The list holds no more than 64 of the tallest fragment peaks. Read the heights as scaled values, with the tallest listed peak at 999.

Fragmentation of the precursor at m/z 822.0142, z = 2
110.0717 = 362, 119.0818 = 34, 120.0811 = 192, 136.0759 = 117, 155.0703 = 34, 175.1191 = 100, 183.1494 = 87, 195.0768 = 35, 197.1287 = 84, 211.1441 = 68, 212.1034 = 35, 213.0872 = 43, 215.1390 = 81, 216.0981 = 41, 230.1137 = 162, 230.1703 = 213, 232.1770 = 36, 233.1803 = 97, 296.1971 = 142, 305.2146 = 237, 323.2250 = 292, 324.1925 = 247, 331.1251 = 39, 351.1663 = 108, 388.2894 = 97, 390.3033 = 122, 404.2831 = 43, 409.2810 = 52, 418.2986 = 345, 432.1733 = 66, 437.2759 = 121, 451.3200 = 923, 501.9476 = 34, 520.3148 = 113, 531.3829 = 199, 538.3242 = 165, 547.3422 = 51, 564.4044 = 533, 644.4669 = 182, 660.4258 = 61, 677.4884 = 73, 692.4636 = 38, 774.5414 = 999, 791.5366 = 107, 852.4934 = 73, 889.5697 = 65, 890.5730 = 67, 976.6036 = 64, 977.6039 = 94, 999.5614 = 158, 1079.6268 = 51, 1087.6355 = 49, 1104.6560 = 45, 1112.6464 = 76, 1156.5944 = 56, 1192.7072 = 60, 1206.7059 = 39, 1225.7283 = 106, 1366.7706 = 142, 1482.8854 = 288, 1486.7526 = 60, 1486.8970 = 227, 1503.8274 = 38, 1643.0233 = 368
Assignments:
  120.0811 immonium F
  305.2146 whole tag
  390.3033 a1
  418.2986 b1
  451.3200 y1
  531.3829 b2
  564.4044 y2
  644.4669 b3
  692.4636 y3
  791.5366 b4
  852.4934 y4
  999.5614 y5
  1079.6268 b6
  1112.6464 y6
  1192.7072 b7
  1225.7283 y7
  1643.0233 p
Top candidate: [TMTpro]-ILIFC[Carbamidomethyl]QLK[TMTpro]
Match probability: 99%
Runners-up: -
PTMs: a TMTpro tag on the N-terminus, carbamidomethylation on C5 and a TMTpro tag on K8 | Chemical formula: C65[13C]14H133N13[15N]4O17S | Precursor error: +0.1 ppm | Protein: TATA-binding protein-associated factor 172 (BTAF1, A0A9F2NR76) | Organism: Python bivittatus | Neutral mass: 1642.014 Da

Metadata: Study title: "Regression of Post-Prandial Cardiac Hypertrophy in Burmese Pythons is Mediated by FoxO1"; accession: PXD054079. Organism of origin: Python bivittatus. Conditions of this sample: material: heart ventricle tissue; mixed: pooled feeding timepoints (TMT multiplex). Enzyme used for proteolysis: trypsin. The mass spectrometer used for acquisition was Q Exactive HF-X. Where isotope peaks gave a fragment's charge, it was converted to its singly charged m/z.